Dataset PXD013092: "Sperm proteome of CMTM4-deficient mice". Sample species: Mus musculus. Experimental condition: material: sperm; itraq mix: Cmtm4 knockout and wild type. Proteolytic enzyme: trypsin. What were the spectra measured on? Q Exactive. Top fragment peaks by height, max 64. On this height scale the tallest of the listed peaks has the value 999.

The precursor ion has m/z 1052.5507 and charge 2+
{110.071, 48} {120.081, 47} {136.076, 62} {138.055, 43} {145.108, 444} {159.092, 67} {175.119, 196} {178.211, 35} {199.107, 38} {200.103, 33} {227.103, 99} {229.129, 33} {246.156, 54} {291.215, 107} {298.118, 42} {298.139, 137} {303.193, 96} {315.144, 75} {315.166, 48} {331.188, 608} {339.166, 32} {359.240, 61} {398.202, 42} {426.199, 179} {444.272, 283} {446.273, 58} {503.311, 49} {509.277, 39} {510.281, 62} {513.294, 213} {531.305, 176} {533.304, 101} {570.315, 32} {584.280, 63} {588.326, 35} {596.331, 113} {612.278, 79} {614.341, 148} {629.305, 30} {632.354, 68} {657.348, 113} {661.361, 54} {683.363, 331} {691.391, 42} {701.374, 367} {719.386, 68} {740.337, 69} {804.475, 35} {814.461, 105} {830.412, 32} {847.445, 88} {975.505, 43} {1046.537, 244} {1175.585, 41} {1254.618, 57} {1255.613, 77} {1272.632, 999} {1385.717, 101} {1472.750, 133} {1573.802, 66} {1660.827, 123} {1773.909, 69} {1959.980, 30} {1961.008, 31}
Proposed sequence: (itraq4)-WLSTSIPEAQWQSSLAR
Assignment confidence: 99%
Molecular formula: C92[13C]3H146N25[15N]O28
Cleavages seen: 16 of 16
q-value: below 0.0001
Protein match: Fatty acid synthase (Fasn, P19096)
Protein positions: 712-728
Organism: Mus musculus
Observed mass: 2103.087 Da
Labelled peaks:
145.108 intact tag
159.092 W immonium
175.119 y1
199.107 internal PE-CO
200.103 internal AQ
227.103 internal PE
229.129 y2-NH3
246.156 y2
298.139 internal PEA
303.193 a1
315.144 internal QW
331.188 b1
359.240 y3
426.199 internal PEAQ
444.272 b2
446.273 y4
503.311 a3
513.294 b3-H2O
531.305 b3
533.304 y5
612.278 internal PEAQW
614.341 b4-H2O
632.354 b4
661.361 y6
691.391 a5
701.374 b5-H2O
719.386 b5
740.337 internal PEAQWQ
814.461 b6-H2O
830.412 y7-NH3
847.445 y7
975.505 y8
1046.537 y9
1175.585 y10
1254.618 y11-H2O
1255.613 y11-NH3
1272.632 y11
1385.717 y12
1472.750 y13
1573.802 y14
1660.827 y15
1773.909 y16